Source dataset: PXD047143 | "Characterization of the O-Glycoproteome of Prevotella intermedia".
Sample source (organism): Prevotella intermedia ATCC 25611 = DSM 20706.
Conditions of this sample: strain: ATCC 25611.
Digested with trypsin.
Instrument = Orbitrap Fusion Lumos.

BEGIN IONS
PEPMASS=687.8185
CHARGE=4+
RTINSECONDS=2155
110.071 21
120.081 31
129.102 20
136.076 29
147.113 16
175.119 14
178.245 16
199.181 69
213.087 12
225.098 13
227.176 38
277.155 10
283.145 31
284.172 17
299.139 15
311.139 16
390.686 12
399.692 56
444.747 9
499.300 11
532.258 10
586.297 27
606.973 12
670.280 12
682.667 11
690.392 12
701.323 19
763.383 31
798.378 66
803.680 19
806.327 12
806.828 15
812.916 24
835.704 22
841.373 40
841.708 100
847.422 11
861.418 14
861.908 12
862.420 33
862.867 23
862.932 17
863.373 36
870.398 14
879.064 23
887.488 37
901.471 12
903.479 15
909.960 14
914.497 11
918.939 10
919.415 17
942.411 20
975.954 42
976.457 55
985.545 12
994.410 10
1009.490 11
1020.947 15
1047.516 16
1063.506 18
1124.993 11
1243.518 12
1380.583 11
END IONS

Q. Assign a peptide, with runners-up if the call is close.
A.
- ILLC[+57.0215]AHWDSRPWADNDPDSTNHK: near certain

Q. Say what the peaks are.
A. y21^3+ iso1 841.708; a2 199.181; y7 798.378; y7^2+ 399.692; b16^2+ iso1 976.457; b16^2+ 975.954; y21^3+ 841.373; b2 227.176; y5 586.297; y22^3+ 879.064; imm(H) 110.071; y1-18 129.102; y6 701.323; y20^3+ 803.680; y2 284.172; y1 147.113; y17^2+ 1020.947; y15^2+ 870.398; b14^2+ 861.418; y7-18^2+ 390.686; b8 1009.490; y19^2+ 1124.993

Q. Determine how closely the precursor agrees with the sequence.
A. The error is -2.2 ppm relative to the theoretical m/z of 687.8200.